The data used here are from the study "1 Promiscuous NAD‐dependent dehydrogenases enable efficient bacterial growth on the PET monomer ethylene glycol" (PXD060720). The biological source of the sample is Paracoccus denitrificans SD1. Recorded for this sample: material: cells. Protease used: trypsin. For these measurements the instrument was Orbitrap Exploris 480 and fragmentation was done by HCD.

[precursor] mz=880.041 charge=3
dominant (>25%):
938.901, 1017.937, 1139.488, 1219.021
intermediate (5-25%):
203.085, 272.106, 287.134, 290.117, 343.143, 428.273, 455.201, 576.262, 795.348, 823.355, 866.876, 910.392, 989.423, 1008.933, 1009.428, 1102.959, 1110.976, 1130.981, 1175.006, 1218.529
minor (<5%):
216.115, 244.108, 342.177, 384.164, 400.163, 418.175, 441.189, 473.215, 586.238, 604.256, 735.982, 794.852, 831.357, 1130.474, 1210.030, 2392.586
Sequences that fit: {"AMSAGWGTGSSGPEMEETEGEEPRR": 0.99}
Chemical formula: C106H164N32O43S2
Theoretical neutral mass: 2637.1071 Da
Intensity explained: 91%
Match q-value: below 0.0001
Protein match: Polyhydroxyalkonate synthesis repressor, PhaR (Pden_0960, A1B0M7)
Measured neutral mass: 2637.101 Da
Peak identities: 428.273: y3 +PRR, 794.852: y13^2+, 823.355: y14^2+ +G, 866.876: y15^2+ +S, 910.392: y16^2+ +S, 938.901: y17^2+ +G, 989.423: y18^2+ +T, 1017.937: y19^2+ +G, 1110.976: y20^2+ +W, 1139.488: y21^2+ +G, 1175.006: y22^2+ +A, 1218.529: y23^2+ +S, 203.085: b2 +AM, 290.117: b3 +S, 418.175: b5 +AG, 604.256: b6 +W, 1008.933: y19-H2O^2+, 1009.428: y19-NH3^2+, 1130.474: y21-H2O^2+, 1130.981: y21-NH3^2+, 272.106: b3-H2O, 343.143: b4-H2O, 400.163: b5-H2O, 576.262: a6, 216.115: internal-GW-CO, 244.108: internal-GW, 795.348: y13^2+ isotope, 1219.021: y23^2+ isotope